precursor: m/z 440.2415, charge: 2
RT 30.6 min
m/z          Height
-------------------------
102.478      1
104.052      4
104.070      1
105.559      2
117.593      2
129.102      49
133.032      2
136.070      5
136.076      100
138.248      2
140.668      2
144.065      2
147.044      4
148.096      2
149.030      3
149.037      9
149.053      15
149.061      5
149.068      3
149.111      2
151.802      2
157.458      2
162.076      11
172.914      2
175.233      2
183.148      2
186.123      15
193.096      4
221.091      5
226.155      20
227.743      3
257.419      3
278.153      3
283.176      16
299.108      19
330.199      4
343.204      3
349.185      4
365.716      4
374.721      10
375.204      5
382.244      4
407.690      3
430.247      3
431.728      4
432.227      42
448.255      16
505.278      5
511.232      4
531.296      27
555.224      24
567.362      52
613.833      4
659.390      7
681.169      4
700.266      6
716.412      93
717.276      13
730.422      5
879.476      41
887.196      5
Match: YGKVGPKM
P(correct): 99%
PTMs: none; Molecular formula: C40H66N10O10S; Precursor error: +0.0 ppm; Matched intensity: 60%; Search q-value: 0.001; Source protein: Pre-mRNA-splicing factor ISY1 homolog (ISY1, Q9ULR0); Protein's organism: Homo sapiens; Observed mass: 878.468 Da; Order taken from the database: none
Fragment ions:
104.052 imm(M)
136.076 imm(Y)
186.123 internal-GK
193.096 a2
221.091 b2
226.155 internal-PK
278.153 y2
283.176 internal-GPK
330.199 y6^2
349.185 b3
365.716 b7^2
375.204 y3
382.244 internal-KVGP
430.247 b4-H2O
431.728 prec-NH3^2
432.227 y4
448.255 b4
505.278 b5
531.296 y5
659.390 y6
716.412 y7
730.422 b7
879.476 prec

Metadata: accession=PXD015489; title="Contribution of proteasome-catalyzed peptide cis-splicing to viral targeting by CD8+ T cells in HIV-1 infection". The sample is from Homo sapiens. A protease was not used on the sample before the peptides were measured. The instrument used was Orbitrap Fusion Lumos.